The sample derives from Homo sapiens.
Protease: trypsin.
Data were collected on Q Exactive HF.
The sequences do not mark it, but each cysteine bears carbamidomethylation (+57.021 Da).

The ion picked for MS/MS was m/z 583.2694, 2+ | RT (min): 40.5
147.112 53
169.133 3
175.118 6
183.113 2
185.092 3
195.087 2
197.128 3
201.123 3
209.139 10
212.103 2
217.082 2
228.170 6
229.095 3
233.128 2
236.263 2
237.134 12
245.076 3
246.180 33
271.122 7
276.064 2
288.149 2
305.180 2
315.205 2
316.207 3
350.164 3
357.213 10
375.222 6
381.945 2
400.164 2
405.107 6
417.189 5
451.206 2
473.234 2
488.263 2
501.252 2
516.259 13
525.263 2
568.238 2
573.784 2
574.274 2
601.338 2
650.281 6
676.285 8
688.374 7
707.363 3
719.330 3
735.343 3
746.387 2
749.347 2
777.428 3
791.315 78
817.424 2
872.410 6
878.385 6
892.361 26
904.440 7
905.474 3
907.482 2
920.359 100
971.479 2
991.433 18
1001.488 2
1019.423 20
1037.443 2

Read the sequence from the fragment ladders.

Precursor record: m/z 583.2694 | charge 2+ | neutral mass 1164.524 Da.

Beginning at water plus a proton (19.018), read the y ions from the C-terminus:
y1 147.112: +128.094 = K
y2 246.180: +99.068 = V
y3 375.222: +129.042 = E
y5 650.281: +275.059 = a mass that would fit C(+57.02) + D
y6 749.347: +99.066 = V
y7 878.385: +129.038 = E
Delta (MH+ - last y): 287.15 = a mass that would fit M + R, or T + W

Beginning at a proton (1.007), read the b ions from the N-terminus:
b2 288.149: +287.142 = a mass that would fit M + R, or T + W
b3 417.189: +129.040 = E
b4 516.259: +99.070 = V
b5 676.285: +160.026 = C(+57.02)
b6 791.315: +115.030 = D
b7 920.359: +129.044 = E
b8 1019.423: +99.064 = V
The gap from the last b ion to the whole peptide (MH+, less water) is 128.10, which corresponds to K

That gives [287.142]EVCDEVK; these steps do not settle the rest.

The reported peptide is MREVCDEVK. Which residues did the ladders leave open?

MR accounts for the 287.142 gap (calc. 287.142).
The whole peptide comes to 1164.527 Da, against 1164.524 measured.

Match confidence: 0.99
Identified fragments: 147.112 y1, 246.180 y2, 375.222 y3, 650.281 y5, 749.347 y6, 878.385 y7, 288.149 b2, 417.189 b3, 516.259 b4, 676.285 b5, 791.315 b6, 920.359 b7, 1019.423 b8, 228.170 y2-H2O, 357.213 y3-H2O, 271.122 b2-NH3, 400.164 b3-NH3, 488.263 a4, 892.361 a7, 991.433 a8, 217.082 internal DE-CO, 245.076 internal DE, 276.064 internal CD, 405.107 internal CDE